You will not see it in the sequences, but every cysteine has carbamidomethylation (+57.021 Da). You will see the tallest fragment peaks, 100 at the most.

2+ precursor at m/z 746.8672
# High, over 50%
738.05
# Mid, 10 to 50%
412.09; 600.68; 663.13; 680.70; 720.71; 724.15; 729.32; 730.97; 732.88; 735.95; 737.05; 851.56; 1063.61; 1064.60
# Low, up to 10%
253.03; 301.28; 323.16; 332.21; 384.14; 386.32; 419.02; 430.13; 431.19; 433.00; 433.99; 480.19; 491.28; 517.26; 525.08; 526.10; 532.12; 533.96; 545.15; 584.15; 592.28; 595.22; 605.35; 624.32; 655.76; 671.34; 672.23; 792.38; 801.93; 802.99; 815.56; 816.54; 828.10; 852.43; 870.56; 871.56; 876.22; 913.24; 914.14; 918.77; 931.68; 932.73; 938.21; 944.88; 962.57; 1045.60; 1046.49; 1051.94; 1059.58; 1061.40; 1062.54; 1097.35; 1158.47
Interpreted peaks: 605.35 [y6+]; 851.56 [y8+]; 1063.61 [y10+]; 600.68 [y11++]; 430.13 [b3+]; 1045.60 [y10-H2O+]; 412.09 [b3-H2O+]; 624.32 [b5-H2O+]; 738.05 [prec-H2O++]; 431.19 [b3+ isotope]; 852.43 [y8+ isotope]; 1064.60 [y10+ isotope]
Putative IDs:
- EYHPDK(+4)NPNAGDK(+4) (prob. 99%)
Mods: a SILAC label on K6 and a SILAC label on K13
Calculated monoisotopic mass: 1491.7194 Da
Precursor error: +0.3 ppm
Share of listed intensity explained: 37%
Bonds covered: 4 of 12
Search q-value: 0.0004
Observed mass: 1491.720 Da
Residues whose order the peaks leave open: E1-Y2, P4-D5, K6-N7, P8-K13

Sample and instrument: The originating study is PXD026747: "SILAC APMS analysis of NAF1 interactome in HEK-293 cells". Derived from Homo sapiens. Proteolysis: trypsin. Source instrument: LTQ Orbitrap Elite. Fragment m/z values are accurate only to about 0.5.